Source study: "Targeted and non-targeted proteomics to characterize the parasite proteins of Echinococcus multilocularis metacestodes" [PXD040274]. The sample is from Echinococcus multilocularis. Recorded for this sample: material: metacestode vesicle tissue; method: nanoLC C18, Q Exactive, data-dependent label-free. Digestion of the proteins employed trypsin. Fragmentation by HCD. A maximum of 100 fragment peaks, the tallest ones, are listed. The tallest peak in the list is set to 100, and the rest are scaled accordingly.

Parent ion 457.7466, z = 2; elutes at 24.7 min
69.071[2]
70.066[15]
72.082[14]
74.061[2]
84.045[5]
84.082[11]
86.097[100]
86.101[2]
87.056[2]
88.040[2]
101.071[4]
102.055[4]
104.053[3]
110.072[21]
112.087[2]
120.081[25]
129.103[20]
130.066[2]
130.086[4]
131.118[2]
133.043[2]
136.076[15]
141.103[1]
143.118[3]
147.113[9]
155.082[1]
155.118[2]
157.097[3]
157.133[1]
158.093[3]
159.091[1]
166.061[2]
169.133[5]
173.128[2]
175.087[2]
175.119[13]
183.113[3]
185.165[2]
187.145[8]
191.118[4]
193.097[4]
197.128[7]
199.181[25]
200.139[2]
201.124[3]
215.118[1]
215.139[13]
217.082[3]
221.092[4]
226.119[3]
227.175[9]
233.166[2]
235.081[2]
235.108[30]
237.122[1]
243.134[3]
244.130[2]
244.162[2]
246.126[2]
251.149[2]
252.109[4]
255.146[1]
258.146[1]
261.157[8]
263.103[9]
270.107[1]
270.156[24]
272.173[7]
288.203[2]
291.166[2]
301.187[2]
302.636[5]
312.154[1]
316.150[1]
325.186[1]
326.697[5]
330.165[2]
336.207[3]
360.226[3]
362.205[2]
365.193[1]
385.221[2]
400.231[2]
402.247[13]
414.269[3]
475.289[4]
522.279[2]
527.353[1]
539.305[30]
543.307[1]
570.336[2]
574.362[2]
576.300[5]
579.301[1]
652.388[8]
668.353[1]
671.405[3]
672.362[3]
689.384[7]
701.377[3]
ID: DFIHNLR - 0.98
Modified residues: none | Error: +1.8 ppm | Intensity explained: 49% | Bonds covered: 6 of 6 | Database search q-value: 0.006 | From protein: Sarcoplasmic calcium binding protein (EmuJ_000184100, A0A087W0L2) | Location: 286-292 | Measured neutral mass: 913.479 Da | Order not shown by the fragments: none
Peak identities:
86.097 L/I immonium
87.056 N immonium
88.040 a1
110.072 H immonium
112.087 R-17 immonium
120.081 F immonium
158.093 y1-17
175.119 y1
235.108 a2
251.149 internal IH
252.109 internal HN
263.103 b2
270.156 y4^2
288.203 y2
326.697 y5^2
365.193 internal IHN
385.221 y3-17
400.231 y6^2
402.247 y3
522.279 y4-17
539.305 y4
652.388 y5